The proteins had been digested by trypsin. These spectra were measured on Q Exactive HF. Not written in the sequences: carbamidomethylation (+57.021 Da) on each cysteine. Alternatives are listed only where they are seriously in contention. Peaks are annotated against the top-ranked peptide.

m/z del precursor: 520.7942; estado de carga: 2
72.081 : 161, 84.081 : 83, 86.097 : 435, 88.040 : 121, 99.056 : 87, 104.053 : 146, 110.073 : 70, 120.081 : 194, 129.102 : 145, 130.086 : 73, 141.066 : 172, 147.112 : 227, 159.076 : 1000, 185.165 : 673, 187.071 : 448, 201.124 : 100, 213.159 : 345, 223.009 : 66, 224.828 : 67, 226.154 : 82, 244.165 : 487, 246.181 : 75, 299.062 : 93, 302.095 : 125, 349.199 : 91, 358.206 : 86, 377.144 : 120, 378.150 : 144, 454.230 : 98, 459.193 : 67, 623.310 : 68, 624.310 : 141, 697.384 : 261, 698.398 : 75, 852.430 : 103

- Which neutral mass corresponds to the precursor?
  1039.574 Da, which is the difference m/z − 1.00728 multiplied by 2.

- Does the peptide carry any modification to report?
  No reportable modification.

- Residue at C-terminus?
  Lysine [K].

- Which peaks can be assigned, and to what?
  147.112 = y1 +K; 244.165 = y2 +P; 358.206 = y3 +N; 697.384 = y6 +PLE; 349.199 = y6++; 213.159 = b2 +VI; 129.102 = y1-H2O; 130.086 = y1-NH3; 226.154 = y2-H2O; 185.165 = a2; 454.230 = int. PLEN; 72.081 = immonium V; 84.081 = immonium K-NH3; 86.097 = immonium L/I; 104.053 = immonium M

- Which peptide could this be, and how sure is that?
  1. VIMPLENPK | confident, 99%

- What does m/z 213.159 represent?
  m/z 213.159 = b2; the first 2 residues (VI), charge 1+.